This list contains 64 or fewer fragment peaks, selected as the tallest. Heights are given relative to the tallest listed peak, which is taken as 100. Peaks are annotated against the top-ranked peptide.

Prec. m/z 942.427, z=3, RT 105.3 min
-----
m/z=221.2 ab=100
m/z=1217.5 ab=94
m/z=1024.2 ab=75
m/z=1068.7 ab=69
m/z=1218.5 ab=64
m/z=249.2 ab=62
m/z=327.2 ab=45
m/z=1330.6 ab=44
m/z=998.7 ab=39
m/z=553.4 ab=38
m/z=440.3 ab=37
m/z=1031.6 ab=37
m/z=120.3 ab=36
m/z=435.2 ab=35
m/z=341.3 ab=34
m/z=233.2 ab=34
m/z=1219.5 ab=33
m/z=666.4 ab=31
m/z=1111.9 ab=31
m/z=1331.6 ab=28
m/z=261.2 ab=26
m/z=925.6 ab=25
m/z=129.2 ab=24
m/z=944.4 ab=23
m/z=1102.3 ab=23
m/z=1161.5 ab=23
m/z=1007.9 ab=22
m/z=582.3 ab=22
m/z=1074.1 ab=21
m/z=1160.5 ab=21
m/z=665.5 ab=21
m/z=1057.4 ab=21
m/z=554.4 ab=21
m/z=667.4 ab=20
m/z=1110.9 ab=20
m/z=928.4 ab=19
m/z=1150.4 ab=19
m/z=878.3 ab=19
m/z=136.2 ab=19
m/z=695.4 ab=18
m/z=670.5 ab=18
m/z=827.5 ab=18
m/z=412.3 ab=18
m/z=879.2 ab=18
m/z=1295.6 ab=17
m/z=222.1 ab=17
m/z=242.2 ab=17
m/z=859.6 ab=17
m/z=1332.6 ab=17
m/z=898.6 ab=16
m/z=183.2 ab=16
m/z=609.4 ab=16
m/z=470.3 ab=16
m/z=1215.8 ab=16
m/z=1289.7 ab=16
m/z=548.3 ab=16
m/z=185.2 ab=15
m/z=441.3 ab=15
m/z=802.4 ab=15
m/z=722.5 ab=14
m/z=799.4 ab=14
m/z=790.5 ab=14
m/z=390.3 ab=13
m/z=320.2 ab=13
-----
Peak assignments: imm(F) 120.3, y1-H2O 129.2, a2 221.2, b2 249.2, y3 341.3, b4-H2O 435.2, y4 470.3, y5-NH3 582.3, y11 2+ 609.4, y6 670.5, y13 2+ 722.5, y7 799.4, a7 802.4, y15-H2O 2+ 827.5, y8 928.4, y18 2+ 998.7, y9 1057.4, y10 1160.5, y22 2+ 1215.8, y11 1217.5, y11 13C 1218.5, y12 1330.6, y12 13C 1331.6
Sequence: TFFGDDFIPNDILIGCEEEAEEHGK 0.99
Modifications: none
Chemical formula: C125H181N29O44S
Calculated mass: 2824.2538 Da
Share of listed intensity explained: 43%
Species: Mus musculus
Neutral mass: 2824.259 Da

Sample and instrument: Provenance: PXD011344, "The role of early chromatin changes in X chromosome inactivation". Organism of origin: Mus musculus. Sample conditions: strain: TX1072 female embryonic stem cell line or derived clone; material: embryonic stem cell nuclear extract; extract: anti-FLAG immunoprecipitation, on-bead digest. Proteins were proteolysed with trypsin. The fragmentation method was HCD, and the measurements were made on Orbitrap Fusion. The fragment scans are low resolution (about ±0.5 m/z).